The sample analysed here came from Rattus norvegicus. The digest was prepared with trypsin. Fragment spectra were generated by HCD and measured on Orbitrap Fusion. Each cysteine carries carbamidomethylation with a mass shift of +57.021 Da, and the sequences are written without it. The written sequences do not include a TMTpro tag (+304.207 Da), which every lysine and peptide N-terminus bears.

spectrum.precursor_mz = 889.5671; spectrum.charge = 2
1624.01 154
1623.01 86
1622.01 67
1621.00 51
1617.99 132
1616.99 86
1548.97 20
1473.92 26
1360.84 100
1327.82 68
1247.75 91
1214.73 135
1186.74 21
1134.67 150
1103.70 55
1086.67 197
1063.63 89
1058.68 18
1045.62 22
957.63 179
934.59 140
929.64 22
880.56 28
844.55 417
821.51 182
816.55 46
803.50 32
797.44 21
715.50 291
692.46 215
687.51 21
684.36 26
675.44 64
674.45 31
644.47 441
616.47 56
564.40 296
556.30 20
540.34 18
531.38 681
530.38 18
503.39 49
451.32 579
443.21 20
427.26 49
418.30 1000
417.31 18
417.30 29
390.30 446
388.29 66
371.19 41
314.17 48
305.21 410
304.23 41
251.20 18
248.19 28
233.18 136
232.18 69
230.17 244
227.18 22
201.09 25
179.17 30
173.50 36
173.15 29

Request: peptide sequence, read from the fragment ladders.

The precursor m/z of 889.5671 at charge 2+ translates to a neutral mass of 1777.120 Da.

y series, read from the C-terminus, beginning at water plus a proton (19.018):
y1 451.32: +432.30 = K(+304.21)
y2 564.40: +113.08 = L/I
y3 692.46: +128.06 = Q
y4 821.51: +129.05 = E
y5 934.59: +113.08 = L/I
y6 1063.63: +129.04 = E
y7 1134.67: +71.04 = A
y8 1247.75: +113.08 = L/I
y9 1360.84: +113.09 = L/I
From the final y ion to the full peptide (MH+): 417.29 = L/I with the terminal +304.21

The b ladder begins at 1.007 (a proton) and is read from the N-terminus:
b1 418.30: +417.29 = L/I with the terminal +304.21
b2 531.38: +113.08 = L/I
b3 644.47: +113.09 = L/I
b4 715.50: +71.03 = A
b5 844.55: +129.05 = E
b6 957.63: +113.08 = L/I
b7 1086.67: +129.04 = E
b8 1214.73: +128.06 = Q
b9 1327.82: +113.09 = L/I
Step from the last b ion to MH+ less water: 432.30 = K(+304.21)

For the matched peptide, ILLAELEQLK, the calculated mass is 1777.121 Da. Caveat: nothing in these steps tells L from I.

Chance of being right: 99%
Annotation: y1 451.32 | y2 564.40 | y3 692.46 | y4 821.51 | y5 934.59 | y6 1063.63 | y7 1134.67 | y8 1247.75 | y9 1360.84 | b1 418.30 | b2 531.38 | b3 644.47 | b4 715.50 | b5 844.55 | b6 957.63 | b7 1086.67 | b8 1214.73 | b9 1327.82 | y3-H2O 674.45 | y3-NH3 675.44 | y4-H2O 803.50 | y6-H2O 1045.62 | a1 390.30 | a2 503.39 | a3 616.47 | a4 687.51 | a5 816.55 | a6 929.64 | a7 1058.68 | a8 1186.74 | prec-H2O^2 880.56 | int AE 201.09 | int LL 227.18 | int LAE 314.17 | int LEQ 371.19 | int LLAE 427.26 | int AELE 443.21 | cleaved tag 305.21